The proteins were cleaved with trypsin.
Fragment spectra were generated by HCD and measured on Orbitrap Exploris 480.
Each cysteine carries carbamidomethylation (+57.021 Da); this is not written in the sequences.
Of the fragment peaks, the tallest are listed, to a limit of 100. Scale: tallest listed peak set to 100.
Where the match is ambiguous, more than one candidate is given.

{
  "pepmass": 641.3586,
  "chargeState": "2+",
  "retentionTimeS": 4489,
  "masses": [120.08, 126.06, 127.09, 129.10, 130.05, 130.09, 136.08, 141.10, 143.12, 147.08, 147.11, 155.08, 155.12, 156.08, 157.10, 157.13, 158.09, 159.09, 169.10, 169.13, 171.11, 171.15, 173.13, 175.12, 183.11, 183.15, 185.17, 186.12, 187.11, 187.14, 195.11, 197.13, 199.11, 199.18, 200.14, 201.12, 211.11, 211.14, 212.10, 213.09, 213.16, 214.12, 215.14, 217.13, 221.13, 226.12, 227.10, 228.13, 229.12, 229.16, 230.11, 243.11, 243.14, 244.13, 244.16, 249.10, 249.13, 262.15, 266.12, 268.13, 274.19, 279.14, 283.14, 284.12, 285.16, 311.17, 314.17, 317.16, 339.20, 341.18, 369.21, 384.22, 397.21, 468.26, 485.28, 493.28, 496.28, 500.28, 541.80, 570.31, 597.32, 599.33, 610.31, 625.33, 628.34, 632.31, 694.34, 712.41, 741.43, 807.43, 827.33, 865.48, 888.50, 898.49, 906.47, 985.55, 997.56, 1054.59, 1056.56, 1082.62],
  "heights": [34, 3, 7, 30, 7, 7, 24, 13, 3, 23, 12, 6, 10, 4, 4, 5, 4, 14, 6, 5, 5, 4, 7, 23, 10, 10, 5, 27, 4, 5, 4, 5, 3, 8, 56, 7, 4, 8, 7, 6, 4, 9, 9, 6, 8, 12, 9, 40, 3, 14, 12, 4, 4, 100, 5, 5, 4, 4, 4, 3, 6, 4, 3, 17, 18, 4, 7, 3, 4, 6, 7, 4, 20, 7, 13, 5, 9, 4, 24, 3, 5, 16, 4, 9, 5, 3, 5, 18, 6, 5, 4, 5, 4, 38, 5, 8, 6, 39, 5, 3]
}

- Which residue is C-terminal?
  R (arginine).

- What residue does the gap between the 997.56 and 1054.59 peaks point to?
  The residue mass of glycine (G) is 57.02, which matches the gap of 57.03.

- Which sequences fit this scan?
  NIGVWLNPNVR
Match probability: 99%
Other possibilities: none close

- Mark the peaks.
  - 175.12: y(1)
- 274.19: y(2)
- 485.28: y(4)
- 599.33: y(5)
- 712.41: y(6)
- 898.49: y(7)
- 997.56: y(8)
- 1054.59: y(9)
- 228.13: b(2)
- 285.16: b(3)
- 384.22: b(4)
- 570.31: b(5)
- 158.09: y(1)-NH3
- 211.11: b(2)-NH3
- 268.13: b(3)-NH3
- 200.14: a(2)
- 311.17: int. PNV
- 159.09: imm. W